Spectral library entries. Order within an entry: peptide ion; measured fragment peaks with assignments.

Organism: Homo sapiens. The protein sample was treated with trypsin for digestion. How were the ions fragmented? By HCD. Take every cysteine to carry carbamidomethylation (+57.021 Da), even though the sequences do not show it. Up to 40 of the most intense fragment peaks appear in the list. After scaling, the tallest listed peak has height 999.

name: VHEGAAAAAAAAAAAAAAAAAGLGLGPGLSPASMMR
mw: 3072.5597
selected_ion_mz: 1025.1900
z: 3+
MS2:
(120.0811, 322); (129.1024, 223); (136.0761, 315); (147.1131, 194); (173.0559, 227); (175.1195, 301) [y1]; (197.1288, 157); (201.1240, 147) [internal LS]; (214.1192, 130) [internal AAA]; (228.1343, 133) [internal GLG];
(285.1561, 141) [internal AAAA]; (286.1399, 445); (357.1770, 258); (496.2546, 134) [b12++]; (511.3762, 425); (531.7710, 300) [b13++]; (567.2903, 426) [b14++]; (569.3053, 168); (602.8075, 561) [b15++]; (638.3287, 523) [b16++];
(673.8447, 586) [b17++]; (692.3194, 224) [y6]; (709.3639, 468) [b18++]; (744.8797, 312) [b19++]; (779.3586, 306) [y7]; (780.3943, 209) [b20++]; (849.4239, 134) [b10]; (920.4598, 140) [b11]; (991.4924, 180) [b12]; (1046.5154, 799) [y10];
(1062.5388, 164) [b13]; (1103.5348, 999) [y11]; (1133.5765, 164) [b14]; (1145.6277, 193); (1216.6155, 197) [y12]; (1217.6165, 218) [y12 M+1]; (1251.1840, 229); (1252.6595, 138); (1273.6477, 488) [y13]; (1443.7461, 269) [y15]
Match confidence: 99%

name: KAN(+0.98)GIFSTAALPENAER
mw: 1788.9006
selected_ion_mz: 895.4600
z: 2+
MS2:
(126.0557, 358); (129.1030, 163); (138.0560, 764); (168.0663, 314); (175.1204, 87) [y1]; (186.0777, 107); (204.0884, 753); (258.1466, 85); (315.1682, 309) [b3]; (375.2254, 100);
(433.2192, 307); (485.2739, 303) [b5]; (489.2460, 124) [y4]; (532.2947, 91); (646.3762, 98); (715.3438, 999) [y6]; (719.3764, 95) [b7]; (740.3887, 89); (758.8990, 100); (761.3892, 97);
(769.9076, 468); (828.4199, 126) [y7]; (876.4592, 91); (886.4598, 398) [precursor-H2O++]; (886.9483, 106) [precursor-NH3++]; (899.4650, 366) [y8]; (962.5072, 115) [b10]; (969.4808, 112); (970.5116, 296) [y9]; (971.5031, 115);
(977.4997, 156); (977.9987, 336); (1071.5524, 381) [y10]; (1075.5900, 447) [b11]; (1079.0400, 533); (1125.6982, 87); (1158.5835, 541) [y11]; (1305.6412, 593) [y12]; (1475.7655, 254) [y14]; (1476.7789, 280) [y14 M+1]
Match confidence: 90%